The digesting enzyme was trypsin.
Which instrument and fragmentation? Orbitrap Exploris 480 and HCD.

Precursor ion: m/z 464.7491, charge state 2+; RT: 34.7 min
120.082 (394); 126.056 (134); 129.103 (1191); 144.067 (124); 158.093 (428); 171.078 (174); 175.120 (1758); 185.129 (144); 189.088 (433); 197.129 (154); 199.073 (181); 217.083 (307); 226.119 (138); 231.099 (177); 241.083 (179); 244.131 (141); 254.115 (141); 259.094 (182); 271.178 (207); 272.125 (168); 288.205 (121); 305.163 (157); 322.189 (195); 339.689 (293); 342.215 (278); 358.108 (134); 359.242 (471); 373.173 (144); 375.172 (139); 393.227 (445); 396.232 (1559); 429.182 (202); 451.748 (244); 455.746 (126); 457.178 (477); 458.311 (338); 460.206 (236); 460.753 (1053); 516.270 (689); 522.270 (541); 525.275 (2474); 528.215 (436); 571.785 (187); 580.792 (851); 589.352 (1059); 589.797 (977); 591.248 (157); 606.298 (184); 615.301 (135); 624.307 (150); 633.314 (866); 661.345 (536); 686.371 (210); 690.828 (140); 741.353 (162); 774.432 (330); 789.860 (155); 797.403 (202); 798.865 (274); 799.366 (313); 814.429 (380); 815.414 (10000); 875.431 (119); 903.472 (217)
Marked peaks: 175.12 is y1+, 288.21 is y2+, 359.24 is y3+, 458.31 is y4+, 589.35 is y5+, 815.41 is y7+, 158.09 is y1-NH3+, 271.18 is y2-NH3+, 342.22 is y3-NH3+, 686.37 is y6-H2O+, 797.40 is y7-H2O+, 197.13 is a2+, 455.75 is prec-H2O++, 185.13 is AI internal, 358.11 is Q[Ammonia-loss]DM internal, 457.18 is Q[Ammonia-loss]DMV internal
Sequences that fit:
- IQ[Ammonia-loss]DMVAIR (0.75)
- something unlisted (0.25)